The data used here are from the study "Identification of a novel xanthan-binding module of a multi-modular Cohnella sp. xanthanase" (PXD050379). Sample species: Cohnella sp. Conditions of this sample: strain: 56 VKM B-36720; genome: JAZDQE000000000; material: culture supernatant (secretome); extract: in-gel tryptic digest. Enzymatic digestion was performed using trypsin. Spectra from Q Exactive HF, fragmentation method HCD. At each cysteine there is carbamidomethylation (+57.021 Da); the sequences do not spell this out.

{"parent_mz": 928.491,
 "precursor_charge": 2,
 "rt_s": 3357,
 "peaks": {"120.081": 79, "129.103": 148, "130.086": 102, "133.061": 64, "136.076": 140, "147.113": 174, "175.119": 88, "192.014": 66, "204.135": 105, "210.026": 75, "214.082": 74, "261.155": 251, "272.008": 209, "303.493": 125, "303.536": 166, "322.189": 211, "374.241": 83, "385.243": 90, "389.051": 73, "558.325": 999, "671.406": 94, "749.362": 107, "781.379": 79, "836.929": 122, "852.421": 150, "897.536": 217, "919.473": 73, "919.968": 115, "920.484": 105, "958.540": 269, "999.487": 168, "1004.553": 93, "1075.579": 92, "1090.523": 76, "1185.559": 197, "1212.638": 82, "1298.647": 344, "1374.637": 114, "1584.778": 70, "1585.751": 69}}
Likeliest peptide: LASGDVTHAFWIPSIGGK
Confidence: very high, 99%
Mods: none
Formula: C86H130N22O24
Theoretical neutral mass: 1854.9628 Da
Bonds covered: 10 of 17
From protein: Cytochrome c oxidase subunit 2 (coxB, A0ABT6TNS7)
Position in protein: 166-183
Precursor neutral mass: 1854.967 Da
Order taken from the database: L1-T7, P13-S14
Ions assigned:
mz,ion
147.11,y(1)+ +K
204.14,y(2)+ +G
261.16,y(3)+ +G
374.24,y(4)+ +I
558.33,y(6)+ +PS
671.41,y(7)+ +I
1004.55,y(9)+ +FW
1075.58,y(10)+ +A
1212.64,y(11)+ +H
781.38,b(8)+
852.42,b(9)+ +A
999.49,b(10)+ +F
1185.56,b(11)+ +W
1298.65,b(12)+ +I
129.10,y(1)-H2O+
130.09,y(1)-NH3+
919.47,prec-H2O++
919.97,prec-NH3++
120.08,imm F